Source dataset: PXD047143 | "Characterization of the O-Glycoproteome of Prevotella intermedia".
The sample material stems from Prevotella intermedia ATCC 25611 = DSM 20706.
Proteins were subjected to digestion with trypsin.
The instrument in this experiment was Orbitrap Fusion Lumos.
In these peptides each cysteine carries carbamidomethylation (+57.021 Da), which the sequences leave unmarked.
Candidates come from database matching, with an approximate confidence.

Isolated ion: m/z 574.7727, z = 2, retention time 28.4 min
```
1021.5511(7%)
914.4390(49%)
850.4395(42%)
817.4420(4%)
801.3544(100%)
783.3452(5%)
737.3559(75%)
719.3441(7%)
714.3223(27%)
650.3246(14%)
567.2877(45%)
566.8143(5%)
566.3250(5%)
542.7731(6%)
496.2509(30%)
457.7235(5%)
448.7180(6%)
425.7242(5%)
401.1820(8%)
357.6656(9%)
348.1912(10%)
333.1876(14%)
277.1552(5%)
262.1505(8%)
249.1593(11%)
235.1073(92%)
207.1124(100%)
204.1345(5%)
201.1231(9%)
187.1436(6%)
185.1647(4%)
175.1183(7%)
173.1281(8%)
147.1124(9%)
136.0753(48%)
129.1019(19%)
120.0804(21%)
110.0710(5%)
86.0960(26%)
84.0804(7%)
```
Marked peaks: y1 +R = 175.1183, y2 +S = 262.1505, y3 +A = 333.1876, y4 +Y = 496.2509, y5 +A = 567.2877, y6 +M[+15.9949] = 714.3223, y6^2+ = 357.6656, y7 +S = 801.3544, y7^2+ = 401.1820, y8 +L = 914.4390, y8^2+ = 457.7235, b2 +AY = 235.1073, b3 +L = 348.1912, y6-CH4SO = 650.3246, y7-CH4SO = 737.3559, y7-H2O = 783.3452, y8-CH4SO = 850.4395, y8-CH4SO^2+ = 425.7242, y8-H2O^2+ = 448.7180, a2 = 207.1124, parent-CH4SO^2+ = 542.7731, internal-LS-CO = 173.1281, internal-LS = 201.1231, internal-YL-CO = 249.1593, internal-YL = 277.1552, immonium L/I = 86.0960, immonium Y = 136.0753
Best candidate: AYLSM[+15.9949]AYASR
Estimated confidence: 0.99
Other candidates: nothing close
Mods: oxidation on M5
Calculated mass: 1147.5332 Da
Error: -2.0 ppm
Share of listed intensity explained: 88%
Bond coverage: 8 of 9
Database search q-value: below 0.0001
Observed mass: 1147.531 Da
Residues the ladder does not order: A1-Y2